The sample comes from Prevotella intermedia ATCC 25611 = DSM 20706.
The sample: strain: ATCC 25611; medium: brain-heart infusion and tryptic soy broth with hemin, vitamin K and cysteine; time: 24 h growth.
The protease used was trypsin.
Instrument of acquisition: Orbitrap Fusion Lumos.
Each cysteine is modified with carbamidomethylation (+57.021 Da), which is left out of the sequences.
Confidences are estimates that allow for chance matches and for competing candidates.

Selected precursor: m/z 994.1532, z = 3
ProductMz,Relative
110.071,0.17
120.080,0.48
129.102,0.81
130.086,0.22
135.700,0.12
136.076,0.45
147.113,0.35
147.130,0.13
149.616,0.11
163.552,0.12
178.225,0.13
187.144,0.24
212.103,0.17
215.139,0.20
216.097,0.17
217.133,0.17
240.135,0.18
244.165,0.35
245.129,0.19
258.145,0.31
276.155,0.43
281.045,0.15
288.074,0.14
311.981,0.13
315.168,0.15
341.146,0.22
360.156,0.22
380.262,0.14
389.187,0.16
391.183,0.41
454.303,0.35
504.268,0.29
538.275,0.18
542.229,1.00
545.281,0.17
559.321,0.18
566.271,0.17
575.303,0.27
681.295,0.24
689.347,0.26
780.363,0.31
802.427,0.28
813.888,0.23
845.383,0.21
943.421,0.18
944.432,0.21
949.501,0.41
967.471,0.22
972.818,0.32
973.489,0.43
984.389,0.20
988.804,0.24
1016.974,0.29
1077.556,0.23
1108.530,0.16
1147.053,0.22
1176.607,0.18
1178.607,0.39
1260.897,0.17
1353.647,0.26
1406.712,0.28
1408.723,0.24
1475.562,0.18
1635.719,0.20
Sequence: GKENHDVYM(ox)QLDKDLTQFLNALDEK
Estimated confidence: near certain, 99%
Not ruled out: none
Chemical formula: C129H202N34O45S; Calculated mass: 2979.4284 Da; Error: +3.1 ppm; Share of listed intensity explained: 54%; Cleavages seen: 17 of 24; Precursor neutral mass: 2979.438 Da; Stretches of unproven order: G1-E3, N4-H5, M9-K13
Annotation: imm H (110.071), imm F (120.080), y1-H2O (129.102), y1-NH3 (130.086), imm Y (136.076), y1 (147.113), internal LT-CO (187.144), internal LT (215.139), y2-H2O (258.145), y2 (276.155), b3 (315.168), b6(2+) (341.146), internal M(ox)QL (389.187), y3 (391.183), y4 (504.268), a5 (538.275), b5 (566.271), y5 (575.303), b6 (681.295), y6 (689.347), b7 (780.363), y7 (802.427), b14(2+) (845.383), b8 (943.421), b8 isotope (944.432), y8 (949.501), parent-CH4SO(3+) (972.818), y9 (1077.556), y10 (1178.607), y12 (1406.712)